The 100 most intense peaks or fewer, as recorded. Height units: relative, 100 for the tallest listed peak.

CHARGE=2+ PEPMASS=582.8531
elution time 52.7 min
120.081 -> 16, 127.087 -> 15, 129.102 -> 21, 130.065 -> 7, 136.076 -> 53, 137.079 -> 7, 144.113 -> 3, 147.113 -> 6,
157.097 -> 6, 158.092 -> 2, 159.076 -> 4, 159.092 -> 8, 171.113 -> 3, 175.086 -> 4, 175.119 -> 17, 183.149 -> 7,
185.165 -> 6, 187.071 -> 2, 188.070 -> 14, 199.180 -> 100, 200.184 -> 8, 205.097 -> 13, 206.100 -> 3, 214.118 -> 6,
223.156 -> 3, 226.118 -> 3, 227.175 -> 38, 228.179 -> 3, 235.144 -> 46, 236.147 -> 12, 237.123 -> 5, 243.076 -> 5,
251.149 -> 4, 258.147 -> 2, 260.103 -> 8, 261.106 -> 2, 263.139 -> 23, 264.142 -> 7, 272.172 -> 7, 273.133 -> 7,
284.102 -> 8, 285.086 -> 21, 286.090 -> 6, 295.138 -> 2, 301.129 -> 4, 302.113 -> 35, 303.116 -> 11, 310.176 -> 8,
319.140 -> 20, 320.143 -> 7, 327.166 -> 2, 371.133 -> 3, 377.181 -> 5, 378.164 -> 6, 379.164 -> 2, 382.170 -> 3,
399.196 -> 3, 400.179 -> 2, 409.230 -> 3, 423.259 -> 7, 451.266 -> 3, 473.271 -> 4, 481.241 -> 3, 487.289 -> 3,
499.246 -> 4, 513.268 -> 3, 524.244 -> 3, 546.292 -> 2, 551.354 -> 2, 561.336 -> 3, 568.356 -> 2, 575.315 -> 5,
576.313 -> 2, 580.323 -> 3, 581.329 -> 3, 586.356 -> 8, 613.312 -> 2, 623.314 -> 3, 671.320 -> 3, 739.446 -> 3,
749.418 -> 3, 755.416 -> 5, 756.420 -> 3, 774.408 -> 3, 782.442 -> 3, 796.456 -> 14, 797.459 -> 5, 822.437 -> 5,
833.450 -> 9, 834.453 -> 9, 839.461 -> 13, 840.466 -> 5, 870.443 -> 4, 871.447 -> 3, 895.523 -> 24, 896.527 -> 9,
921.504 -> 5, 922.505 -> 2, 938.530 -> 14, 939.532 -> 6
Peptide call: unassigned
Precursor neutral mass: 1163.692 Da

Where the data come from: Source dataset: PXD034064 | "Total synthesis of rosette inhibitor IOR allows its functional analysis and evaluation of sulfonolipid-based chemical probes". Proteins were cut into peptides with trypsin.